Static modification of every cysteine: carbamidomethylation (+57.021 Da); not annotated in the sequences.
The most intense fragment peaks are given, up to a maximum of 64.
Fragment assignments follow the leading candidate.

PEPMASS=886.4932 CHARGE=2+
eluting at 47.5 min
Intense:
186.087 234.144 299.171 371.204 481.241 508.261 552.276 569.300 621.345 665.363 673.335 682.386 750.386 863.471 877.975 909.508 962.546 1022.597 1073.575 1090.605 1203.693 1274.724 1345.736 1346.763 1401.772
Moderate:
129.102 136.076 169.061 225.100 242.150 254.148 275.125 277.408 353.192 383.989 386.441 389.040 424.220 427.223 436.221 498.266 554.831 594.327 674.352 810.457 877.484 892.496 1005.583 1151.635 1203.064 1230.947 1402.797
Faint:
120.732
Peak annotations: 129.102 y1-H2O; 169.061 b2-NH3; 186.087 b2; 225.100 internal HS; 234.144 y2; 242.150 internal LQ; 275.125 internal HH; 299.171 b3; 353.192 y3-H2O; 371.204 y3; 427.223 b4; 481.241 b5-NH3; 498.266 b5; 508.261 y4; 552.276 b6-NH3; 569.300 b6; 621.345 y5; 665.363 b7-NH3; 682.386 b7; 750.386 y6; 810.457 b8; 863.471 y7; 877.484 p-H2O^2; 877.975 p-NH3^2; 892.496 b9-NH3; 909.508 b9; 962.546 y8; 1005.583 b10-NH3; 1022.597 b10; 1073.575 y9-NH3; 1090.605 y9; 1151.635 b11; 1203.693 y10; 1274.724 y11; 1345.736 y12; 1401.772 b13
Peptide call: ANLQAALQVLELHHSK, 99%
Cleavages seen: 13 of 15 | Source protein: Vam6/Vps39-like protein (VPS39, Q96JC1) | Protein's organism: Homo sapiens | Observed mass: 1770.972 Da | Residues whose order the peaks leave open: A1-N2, S15-K16

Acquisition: Species of origin: Homo sapiens. Digested with trypsin. Ions fragmented via HCD.